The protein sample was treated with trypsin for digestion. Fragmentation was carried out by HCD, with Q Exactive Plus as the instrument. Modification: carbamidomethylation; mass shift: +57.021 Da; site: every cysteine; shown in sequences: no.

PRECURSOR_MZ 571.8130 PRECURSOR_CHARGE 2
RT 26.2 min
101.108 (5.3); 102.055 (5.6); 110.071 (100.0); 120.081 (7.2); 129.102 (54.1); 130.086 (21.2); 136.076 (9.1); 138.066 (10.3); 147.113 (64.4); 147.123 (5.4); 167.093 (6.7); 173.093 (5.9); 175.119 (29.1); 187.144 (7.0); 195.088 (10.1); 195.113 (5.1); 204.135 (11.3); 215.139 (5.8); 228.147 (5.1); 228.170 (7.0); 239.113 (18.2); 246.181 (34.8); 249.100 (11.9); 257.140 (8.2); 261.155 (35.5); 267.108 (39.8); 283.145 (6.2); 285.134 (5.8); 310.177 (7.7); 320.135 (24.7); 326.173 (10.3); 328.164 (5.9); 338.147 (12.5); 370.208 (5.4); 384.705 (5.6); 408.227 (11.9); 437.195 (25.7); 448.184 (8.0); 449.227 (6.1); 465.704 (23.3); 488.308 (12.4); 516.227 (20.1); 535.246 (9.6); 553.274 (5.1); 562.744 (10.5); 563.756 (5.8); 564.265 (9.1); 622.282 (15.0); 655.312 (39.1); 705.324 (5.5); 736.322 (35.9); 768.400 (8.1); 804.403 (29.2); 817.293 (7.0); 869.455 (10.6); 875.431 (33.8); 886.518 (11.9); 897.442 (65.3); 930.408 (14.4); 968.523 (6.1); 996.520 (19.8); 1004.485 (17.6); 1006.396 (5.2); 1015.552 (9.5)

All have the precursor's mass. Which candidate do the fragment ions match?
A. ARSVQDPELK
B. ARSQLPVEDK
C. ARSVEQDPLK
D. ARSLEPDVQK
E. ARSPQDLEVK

Selected: E, ARSPQDLEVK. How many b and y ions match? 3 for A, 3 for B, 3 for C, 3 for D and 11 for E.

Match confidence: 99%
Marked peaks: 147.113 [y1]; 246.181 [y2]; 488.308 [y4]; 228.147 [b2]; 655.312 [b6]; 328.164 [b6 2+]; 768.400 [b7]; 384.705 [b7 2+]; 897.442 [b8]; 449.227 [b8 2+]; 996.520 [b9]; 129.102 [y1-H2O]; 130.086 [y1-NH3]; 228.170 [y2-H2O]; 101.108 [immonium K]; 102.055 [immonium E]